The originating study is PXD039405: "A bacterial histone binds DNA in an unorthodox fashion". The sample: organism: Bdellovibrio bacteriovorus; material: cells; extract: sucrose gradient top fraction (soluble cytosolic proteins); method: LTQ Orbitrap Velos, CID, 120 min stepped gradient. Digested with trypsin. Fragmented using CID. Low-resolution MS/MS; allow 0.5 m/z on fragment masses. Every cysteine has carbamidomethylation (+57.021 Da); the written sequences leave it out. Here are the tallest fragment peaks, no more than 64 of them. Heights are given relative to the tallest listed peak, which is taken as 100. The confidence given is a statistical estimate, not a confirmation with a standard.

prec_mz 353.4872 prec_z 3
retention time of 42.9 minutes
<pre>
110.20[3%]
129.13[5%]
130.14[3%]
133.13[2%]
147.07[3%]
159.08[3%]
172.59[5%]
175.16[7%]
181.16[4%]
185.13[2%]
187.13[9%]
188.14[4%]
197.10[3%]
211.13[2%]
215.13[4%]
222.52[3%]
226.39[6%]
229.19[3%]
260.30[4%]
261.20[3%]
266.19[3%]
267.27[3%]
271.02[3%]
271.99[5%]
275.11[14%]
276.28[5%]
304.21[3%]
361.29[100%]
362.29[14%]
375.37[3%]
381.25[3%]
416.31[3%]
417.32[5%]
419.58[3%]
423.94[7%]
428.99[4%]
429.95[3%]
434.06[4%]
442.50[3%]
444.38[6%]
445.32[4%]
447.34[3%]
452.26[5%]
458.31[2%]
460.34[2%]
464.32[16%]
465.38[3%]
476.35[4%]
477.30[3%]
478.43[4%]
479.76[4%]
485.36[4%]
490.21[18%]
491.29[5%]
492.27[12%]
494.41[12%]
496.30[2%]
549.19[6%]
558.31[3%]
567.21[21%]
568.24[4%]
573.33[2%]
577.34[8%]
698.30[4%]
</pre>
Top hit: AGHADDMWR (prob. 99%)
Formula: C44H63N15O14S; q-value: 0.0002; Protein: Chorismate synthase (aroC, Q6MHP7); Order not fixed by the main ion series: A4-D5
Marked peaks: 110.20 = imm. H, 129.13 = b2, 159.08 = imm. W, 175.16 = y1, 266.19 = b3, 275.11 = b6-H2O++, 361.29 = y2, 362.29 = y2 iso1, 452.26 = b5, 492.27 = y3, 494.41 = y8++, 567.21 = b6, 568.24 = b6 iso1, 698.30 = b7